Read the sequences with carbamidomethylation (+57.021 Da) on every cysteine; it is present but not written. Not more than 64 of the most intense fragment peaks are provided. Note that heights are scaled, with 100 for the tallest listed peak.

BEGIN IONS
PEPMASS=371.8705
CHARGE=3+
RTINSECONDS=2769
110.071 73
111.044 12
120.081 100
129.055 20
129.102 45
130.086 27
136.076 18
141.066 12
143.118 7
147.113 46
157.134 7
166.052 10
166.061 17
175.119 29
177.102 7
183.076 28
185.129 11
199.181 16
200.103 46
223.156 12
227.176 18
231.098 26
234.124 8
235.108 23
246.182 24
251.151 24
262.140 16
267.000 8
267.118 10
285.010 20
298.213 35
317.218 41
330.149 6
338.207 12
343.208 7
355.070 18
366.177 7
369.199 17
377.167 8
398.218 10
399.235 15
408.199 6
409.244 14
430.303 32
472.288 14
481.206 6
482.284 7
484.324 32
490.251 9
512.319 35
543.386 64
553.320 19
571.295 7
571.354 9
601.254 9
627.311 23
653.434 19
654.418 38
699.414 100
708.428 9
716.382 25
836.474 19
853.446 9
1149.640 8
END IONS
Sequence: FLHYALGHR
Assignment confidence: almost certain, 99%
Chemical formula: C53H76N16O11
Theoretical neutral mass: 1112.5879 Da
Measured neutral mass: 1112.590 Da
Order taken from the database: F1-L2, G7-H8
Peak identities: 175.119: y1, 369.199: y3, 482.284: y4, 553.320: y5, 716.382: y6, 853.446: y7, 398.218: b3, 110.071: imm. H, 120.081: imm. F, 136.076: imm. Y

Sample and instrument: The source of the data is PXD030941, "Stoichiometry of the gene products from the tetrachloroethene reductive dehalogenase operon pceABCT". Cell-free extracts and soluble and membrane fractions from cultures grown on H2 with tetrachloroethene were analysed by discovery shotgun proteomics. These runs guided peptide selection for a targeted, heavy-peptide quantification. Cleaved with trypsin. Data acquired on Orbitrap Exploris 480.